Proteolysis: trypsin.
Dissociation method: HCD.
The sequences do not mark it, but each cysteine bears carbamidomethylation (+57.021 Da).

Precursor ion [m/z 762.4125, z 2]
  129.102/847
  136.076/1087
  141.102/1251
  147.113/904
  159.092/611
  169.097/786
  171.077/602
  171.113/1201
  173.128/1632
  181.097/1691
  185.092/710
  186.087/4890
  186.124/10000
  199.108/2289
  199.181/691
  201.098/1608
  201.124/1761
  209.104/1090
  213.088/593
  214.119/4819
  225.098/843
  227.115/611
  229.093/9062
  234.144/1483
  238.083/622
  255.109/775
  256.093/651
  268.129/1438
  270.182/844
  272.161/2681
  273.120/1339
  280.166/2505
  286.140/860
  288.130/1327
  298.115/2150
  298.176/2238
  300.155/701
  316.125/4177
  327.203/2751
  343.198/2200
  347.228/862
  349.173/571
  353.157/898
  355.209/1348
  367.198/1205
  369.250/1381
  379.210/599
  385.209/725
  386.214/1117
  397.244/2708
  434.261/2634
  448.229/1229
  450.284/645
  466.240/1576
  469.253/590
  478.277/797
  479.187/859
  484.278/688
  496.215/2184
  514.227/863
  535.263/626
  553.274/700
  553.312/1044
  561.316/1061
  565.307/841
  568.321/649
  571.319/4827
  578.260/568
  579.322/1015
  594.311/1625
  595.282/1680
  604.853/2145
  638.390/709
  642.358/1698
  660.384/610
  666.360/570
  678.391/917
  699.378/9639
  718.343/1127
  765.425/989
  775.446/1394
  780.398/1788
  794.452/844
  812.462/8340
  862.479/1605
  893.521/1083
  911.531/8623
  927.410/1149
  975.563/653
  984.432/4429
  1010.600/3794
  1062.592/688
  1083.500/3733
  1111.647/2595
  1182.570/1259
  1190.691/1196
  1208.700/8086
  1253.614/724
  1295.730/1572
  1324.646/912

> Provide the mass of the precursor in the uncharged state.
Take the m/z, subtract 1.00728, multiply what remains by 2, and you get 1522.810 Da.

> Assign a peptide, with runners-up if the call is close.
(+43.01)-GQSPTVVLGAHSLSK
Estimated confidence: high

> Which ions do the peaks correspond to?
129.102	y_1-H2O
147.113	y_1
171.113	int LG
173.128	int TV-CO
181.097	int PT-H2O
185.092	int SP
199.108	int PT
201.098	a_2
201.124	int TV
209.104	int AH
225.098	int HS
229.093	b_2
234.144	y_2
268.129	int SPT-H2O
270.182	int VLG
280.166	int PTV-H2O
286.140	int SPT
288.130	a_3
298.115	b_3-H2O
298.176	int PTV
316.125	b_3
347.228	y_3
353.157	int GAHS
369.250	int VVLG
379.210	int LGAH
385.209	int SPTV
397.244	int PTVV
434.261	y_4
496.215	b_5-H2O
514.227	b_5
553.312	y_5-H2O
571.319	y_5
595.282	b_6-H2O
604.853	y_12(2+)
642.358	y_6
699.378	y_7
794.452	y_8-H2O
812.462	y_8
893.521	y_9-H2O
911.531	y_9
1010.600	y_10
1111.647	y_11
1190.691	y_12-H2O
1208.700	y_12
1295.730	y_13